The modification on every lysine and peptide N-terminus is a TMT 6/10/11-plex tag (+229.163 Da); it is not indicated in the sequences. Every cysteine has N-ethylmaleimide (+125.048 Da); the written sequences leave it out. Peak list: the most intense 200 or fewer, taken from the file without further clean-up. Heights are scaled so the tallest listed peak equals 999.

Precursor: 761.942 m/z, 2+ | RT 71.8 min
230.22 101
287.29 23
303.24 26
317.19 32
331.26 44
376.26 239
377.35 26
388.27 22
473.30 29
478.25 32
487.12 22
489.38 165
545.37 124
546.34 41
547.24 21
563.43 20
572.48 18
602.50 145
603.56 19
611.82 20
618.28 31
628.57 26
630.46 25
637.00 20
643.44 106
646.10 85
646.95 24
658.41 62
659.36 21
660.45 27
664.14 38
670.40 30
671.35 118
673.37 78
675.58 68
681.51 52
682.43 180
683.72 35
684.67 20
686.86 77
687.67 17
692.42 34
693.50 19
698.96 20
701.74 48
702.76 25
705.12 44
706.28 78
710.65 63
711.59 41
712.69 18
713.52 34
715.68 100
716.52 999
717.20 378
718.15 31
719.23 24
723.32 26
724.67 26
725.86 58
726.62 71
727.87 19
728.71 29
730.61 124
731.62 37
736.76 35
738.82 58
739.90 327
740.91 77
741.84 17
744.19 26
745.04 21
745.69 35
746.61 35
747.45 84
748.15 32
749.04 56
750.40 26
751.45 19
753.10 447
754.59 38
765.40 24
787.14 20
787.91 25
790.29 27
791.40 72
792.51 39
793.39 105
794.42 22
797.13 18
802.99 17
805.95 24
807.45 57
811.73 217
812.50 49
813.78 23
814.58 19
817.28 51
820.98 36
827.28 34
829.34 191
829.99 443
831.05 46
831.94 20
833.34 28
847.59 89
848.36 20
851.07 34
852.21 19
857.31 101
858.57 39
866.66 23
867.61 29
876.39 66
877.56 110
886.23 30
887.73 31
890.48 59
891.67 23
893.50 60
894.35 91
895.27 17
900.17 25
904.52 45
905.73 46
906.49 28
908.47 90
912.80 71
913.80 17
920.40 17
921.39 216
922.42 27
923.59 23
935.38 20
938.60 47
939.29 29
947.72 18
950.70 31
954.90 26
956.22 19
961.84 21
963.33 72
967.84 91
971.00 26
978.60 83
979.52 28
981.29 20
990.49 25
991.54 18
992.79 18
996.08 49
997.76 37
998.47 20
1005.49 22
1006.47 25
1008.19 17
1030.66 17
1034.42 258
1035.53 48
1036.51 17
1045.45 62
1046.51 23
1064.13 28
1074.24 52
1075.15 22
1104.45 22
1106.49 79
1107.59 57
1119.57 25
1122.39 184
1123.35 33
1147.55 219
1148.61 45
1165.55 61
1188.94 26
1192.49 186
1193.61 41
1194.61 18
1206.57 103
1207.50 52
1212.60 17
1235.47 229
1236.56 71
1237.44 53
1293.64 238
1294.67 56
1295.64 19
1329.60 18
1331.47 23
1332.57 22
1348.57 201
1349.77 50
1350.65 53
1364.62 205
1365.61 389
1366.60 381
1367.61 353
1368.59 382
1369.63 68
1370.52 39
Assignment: SCTFQLLK
Assignment confidence: high, 99%
Chemical formula: C64[13C]8H117N13[15N]2O18S | Monoisotopic mass: 1521.8631 Da | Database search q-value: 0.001 | Precursor neutral mass: 1521.869 Da | Residues the ladder does not order: none
Fragment assignments:
  376.26 y1 +K
  489.38 y2 +L
  602.50 y3 +L
  730.61 y4 +Q
  877.56 y5 +F
  978.60 y6 +T
  1206.57 y7 +C
  317.19 b1 +S
  545.37 b2 +C
  793.39 b4 +TF
  921.39 b5 +Q
  1034.42 b6 +L
  1147.55 b7 +L
  618.28 a3
  753.10 prec-H2O^2
  377.35 y1 isotope
  546.34 b2 isotope
  603.56 y3 isotope
  731.62 y4 isotope
  794.42 b4 isotope
  922.42 b5 isotope
  979.52 y6 isotope
  1035.53 b6 isotope
  1148.61 b7 isotope
  1207.50 y7 isotope

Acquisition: Organism(s): Mus musculus. The proteins were cleaved with trypsin. Fragment spectra were generated by CID and measured on LTQ Orbitrap Velos. MS2 resolution: low (0.5 m/z tolerance).